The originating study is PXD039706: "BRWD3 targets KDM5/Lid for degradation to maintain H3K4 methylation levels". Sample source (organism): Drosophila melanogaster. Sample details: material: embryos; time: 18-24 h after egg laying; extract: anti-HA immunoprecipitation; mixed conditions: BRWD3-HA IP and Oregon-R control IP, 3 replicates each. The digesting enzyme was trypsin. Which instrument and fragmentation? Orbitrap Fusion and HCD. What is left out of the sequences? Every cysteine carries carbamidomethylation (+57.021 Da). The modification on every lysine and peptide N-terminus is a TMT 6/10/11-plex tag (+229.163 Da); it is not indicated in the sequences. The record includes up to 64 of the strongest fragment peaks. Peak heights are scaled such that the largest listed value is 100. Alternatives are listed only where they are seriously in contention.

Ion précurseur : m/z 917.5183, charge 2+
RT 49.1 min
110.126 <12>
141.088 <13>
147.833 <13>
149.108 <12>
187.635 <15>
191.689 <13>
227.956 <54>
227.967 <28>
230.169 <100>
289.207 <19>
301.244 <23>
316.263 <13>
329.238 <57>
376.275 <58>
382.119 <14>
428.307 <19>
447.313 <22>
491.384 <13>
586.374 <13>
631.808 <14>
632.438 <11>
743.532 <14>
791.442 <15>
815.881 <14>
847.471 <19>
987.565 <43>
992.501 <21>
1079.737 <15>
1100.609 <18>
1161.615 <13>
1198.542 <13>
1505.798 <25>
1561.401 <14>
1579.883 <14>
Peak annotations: 376.275 (y1+ +K) | 447.313 (y2+ +A) | 791.442 (y6+) | 987.565 (y8+ +PV) | 1505.798 (y14+) | 329.238 (b1+ +V) | 428.307 (b2+ +V) | 586.374 (b4+ +GT) | 847.471 (b7+ +SSS) | 1100.609 (b10+ +PVG) | 301.244 (a1+) | 230.169 (whole tag)
Putative peptide: VVGTSSSPVGASEAK, 99%
Elemental formula: C73[13C]8H138N18[15N]2O27
Calculated monoisotopic mass: 1833.0249 Da
Mass error: -1.6 ppm
Backbone bonds with an ion: 8 of 14
Species: Drosophila melanogaster
Observed mass: 1833.022 Da